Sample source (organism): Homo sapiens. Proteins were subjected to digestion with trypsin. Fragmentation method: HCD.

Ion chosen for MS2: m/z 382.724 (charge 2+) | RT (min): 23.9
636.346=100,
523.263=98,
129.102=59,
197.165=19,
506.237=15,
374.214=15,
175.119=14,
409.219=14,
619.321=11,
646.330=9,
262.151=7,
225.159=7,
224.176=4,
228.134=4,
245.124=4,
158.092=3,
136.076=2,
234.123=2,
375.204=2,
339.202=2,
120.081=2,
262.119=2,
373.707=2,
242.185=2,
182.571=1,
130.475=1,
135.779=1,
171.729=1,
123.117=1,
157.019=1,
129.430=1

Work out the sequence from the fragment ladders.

The precursor at m/z 382.724, charge 2+, has a neutral mass of 763.433 Da.

y series, read from the C-terminus, starting from water plus a proton (19.018):
y1 175.119: +156.101 = R
y2 262.151: +87.032 = S
y3 409.219: +147.068 = F
y4 523.263: +114.044 = N
y5 636.346: +113.083 = L/I
Delta (MH+ - last y): 128.09 = K

Result: KLNFSR, 763.434 Da (calculated). The mass differences alone cannot distinguish L from I.

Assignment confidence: 99%
What each peak is: 120.081 (imm. F); 158.092 (y1-17); 175.119 (y1); 224.176 (b2-18); 225.159 (b2-17); 228.134 (int LN); 234.123 (int NF-28); 242.185 (b2); 245.124 (y2-17); 262.119 (int NF); 262.151 (y2); 339.202 (b3-17); 374.214 (prec-17^2); 375.204 (int LNF); 409.219 (y3); 506.237 (y4-17); 523.263 (y4); 619.321 (y5-17); 636.346 (y5)